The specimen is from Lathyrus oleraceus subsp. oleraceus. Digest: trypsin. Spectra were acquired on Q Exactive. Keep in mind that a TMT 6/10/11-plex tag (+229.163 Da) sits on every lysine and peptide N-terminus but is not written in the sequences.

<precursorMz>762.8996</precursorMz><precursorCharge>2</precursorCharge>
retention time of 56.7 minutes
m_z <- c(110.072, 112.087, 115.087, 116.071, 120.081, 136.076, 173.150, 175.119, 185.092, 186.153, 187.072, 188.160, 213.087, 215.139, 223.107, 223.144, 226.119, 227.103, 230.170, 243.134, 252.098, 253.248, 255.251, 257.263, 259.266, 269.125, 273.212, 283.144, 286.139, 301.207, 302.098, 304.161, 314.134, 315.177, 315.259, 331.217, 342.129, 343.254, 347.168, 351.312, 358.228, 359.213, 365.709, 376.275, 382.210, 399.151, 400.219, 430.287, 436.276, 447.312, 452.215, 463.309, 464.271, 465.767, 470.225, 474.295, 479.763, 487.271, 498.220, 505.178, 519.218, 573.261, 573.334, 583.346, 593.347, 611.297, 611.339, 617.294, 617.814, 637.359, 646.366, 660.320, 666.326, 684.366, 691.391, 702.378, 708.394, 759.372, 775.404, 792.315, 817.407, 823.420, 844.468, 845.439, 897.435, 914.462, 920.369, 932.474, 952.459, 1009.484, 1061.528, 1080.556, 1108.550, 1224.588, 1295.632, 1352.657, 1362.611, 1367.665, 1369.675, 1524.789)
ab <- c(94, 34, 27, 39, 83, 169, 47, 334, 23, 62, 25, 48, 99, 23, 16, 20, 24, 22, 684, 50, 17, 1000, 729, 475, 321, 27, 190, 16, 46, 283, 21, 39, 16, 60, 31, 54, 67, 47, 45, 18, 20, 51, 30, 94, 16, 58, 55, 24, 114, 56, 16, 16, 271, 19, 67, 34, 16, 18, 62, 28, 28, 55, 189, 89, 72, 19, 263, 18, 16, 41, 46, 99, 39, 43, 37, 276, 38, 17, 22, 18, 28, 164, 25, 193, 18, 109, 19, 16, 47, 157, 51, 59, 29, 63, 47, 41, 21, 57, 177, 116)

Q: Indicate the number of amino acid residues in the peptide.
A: It contains 11 residues.

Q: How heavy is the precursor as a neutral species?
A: Multiplying (m/z − 1.00728) by 2 gives a neutral mass of 1523.785 Da.

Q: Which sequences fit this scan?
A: AYFPDEGVLER, probability 0.99

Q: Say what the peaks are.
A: 112.087 [immonium R-NH3], 120.081 [immonium F], 136.076 [immonium Y], 175.119 [y1], 230.170 [whole tag], 273.212 [a1], 286.139 [int(EGV)], 301.207 [b1], 302.098 [int(DEG)], 304.161 [y2], 342.129 [int(PDE)], 399.151 [int(PDEG)], 400.219 [y3-NH3], 436.276 [a2], 464.271 [b2], 498.220 [int(PDEGV)], 573.334 [y5], 583.346 [a3], 611.339 [b3], 684.366 [y6-H2O], 702.378 [y6], 708.394 [b4], 817.407 [y7], 823.420 [b5], 897.435 [y8-NH3], 914.462 [y8], 952.459 [b6], 1009.484 [b7], 1061.528 [y9], 1080.556 [a8], 1108.550 [b8], 1224.588 [y10], 1524.789 [parent]

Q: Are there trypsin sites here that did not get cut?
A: The peptide contains none.

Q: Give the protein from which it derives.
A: phosphoribosylformylglycinamidine synthase (KIW84_070666, A0A9D4VG90, Pisum sativum), residues 1312 to 1322.